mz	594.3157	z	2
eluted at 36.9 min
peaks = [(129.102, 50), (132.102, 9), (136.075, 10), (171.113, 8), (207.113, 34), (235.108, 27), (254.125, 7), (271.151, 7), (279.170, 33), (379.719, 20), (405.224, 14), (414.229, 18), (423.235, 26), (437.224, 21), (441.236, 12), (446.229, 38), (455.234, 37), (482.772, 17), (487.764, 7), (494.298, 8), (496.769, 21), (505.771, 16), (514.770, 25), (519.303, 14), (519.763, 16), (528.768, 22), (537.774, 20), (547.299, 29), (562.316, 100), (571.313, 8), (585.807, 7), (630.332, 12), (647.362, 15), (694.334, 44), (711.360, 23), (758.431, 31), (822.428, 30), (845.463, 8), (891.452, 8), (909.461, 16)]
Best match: NRYIM(+15.99)KSFL [0.99]
PTMs: oxidation on M5; Monoisotopic mass: 1186.6169 Da; Cleavages seen: 6 of 8; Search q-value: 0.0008; From protein: Serine/threonine-protein phosphatase 4 regulatory subunit 3A (PPP4R3A, Q6IN85); Species: Homo sapiens
Marked peaks: 132.102 -> y1; 136.075 -> imm. Y; 254.125 -> b2-17; 271.151 -> b2; 279.170 -> y2; 446.229 -> b7-18^2; 455.234 -> b7^2; 494.298 -> y4; 519.303 -> a4; 519.763 -> b8-18^2; 528.768 -> b8^2; 547.299 -> b4; 562.316 -> p-64^2; 585.807 -> p-17^2; 630.332 -> b5-64; 694.334 -> b5; 758.431 -> b6-64; 822.428 -> b6; 845.463 -> b7-64; 891.452 -> b7-18; 909.461 -> b7

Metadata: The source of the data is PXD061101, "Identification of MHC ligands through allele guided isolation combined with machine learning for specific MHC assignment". Sample origin: Homo sapiens. W6/32 immunoprecipitation of MHC class I from CHAPS lysates, TFA elution, split onto C18 Sep-Pak with 5/20/35/50% ACN or sequential elution, C18 desalting; nanoLC (EASY-nLC 1200, C18-AQ, 44 min) on Orbitrap Exploris 480 / Q Exactive, DDA. Data were acquired on peptides that had not been treated with a protease. The peptide ions were fragmented by HCD.